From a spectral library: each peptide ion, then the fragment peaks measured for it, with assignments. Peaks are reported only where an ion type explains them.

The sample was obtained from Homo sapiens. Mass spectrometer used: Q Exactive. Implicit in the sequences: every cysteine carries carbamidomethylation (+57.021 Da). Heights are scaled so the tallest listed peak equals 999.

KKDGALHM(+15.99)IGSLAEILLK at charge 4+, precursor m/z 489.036
-----
147.113:437 = y1
173.091:140 = int. AE-CO
199.180:183 = int. IL-CO
201.086:253 = int. AE
227.175:217 = int. IL
243.134:193 = int. EI
260.196:725 = y2
314.171:202 = int. LAE
356.218:202 = int. EIL
373.281:506 = y3
375.717:130 = b7++
427.255:150 = int. LAEI
449.236:352 = b8++
486.365:631 = y4
505.780:222 = b9++
534.284:383 = b10++
568.797:832 = b11-H2O++
577.803:999 = b11++
597.399:183 = y5-H2O
615.407:757 = y5
625.338:253 = b12-H2O++
634.345:434 = b12++
669.864:211 = b13++
686.445:736 = y6
734.388:163 = b14++
734.890:213 = b14++ M+1
-----
Est. probability: 0.99

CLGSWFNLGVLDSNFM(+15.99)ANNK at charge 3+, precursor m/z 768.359
-----
159.091:299 = Imm-W
228.132:262 = int. NL
246.126:892 = a2
261.155:265 = y2
262.118:299 = int. FN
274.120:432 = b2
331.141:346 = b3
375.197:565 = y3
446.235:562 = y4
593.270:441 = y5
740.338:450 = y6
854.387:300 = y7
865.360:408 = b7
877.406:261 = y8-CH4SO
941.415:591 = y8
992.444:479 = y9-CH4SO
1018.451:327 = b9-NH3
1035.473:352 = b9
1056.437:999 = y9
1105.533:368 = y10-CH4SO
1169.521:774 = y10
1325.610:301 = y12
-----
Est. probability: 0.99

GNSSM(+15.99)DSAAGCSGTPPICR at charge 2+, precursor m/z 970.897
-----
175.119:125 = y1
335.147:68 = y2
437.130:80 = int. SSM(+15.99)D
545.286:117 = y4
625.314:75 = y5-NH3
642.338:999 = y5
887.442:159 = y8
1047.471:97 = y9
1104.488:349 = y10
1175.530:225 = y11
1246.574:122 = y12
1247.596:70 = y12 M+1
1448.630:112 = y14
-----
Est. probability: 0.99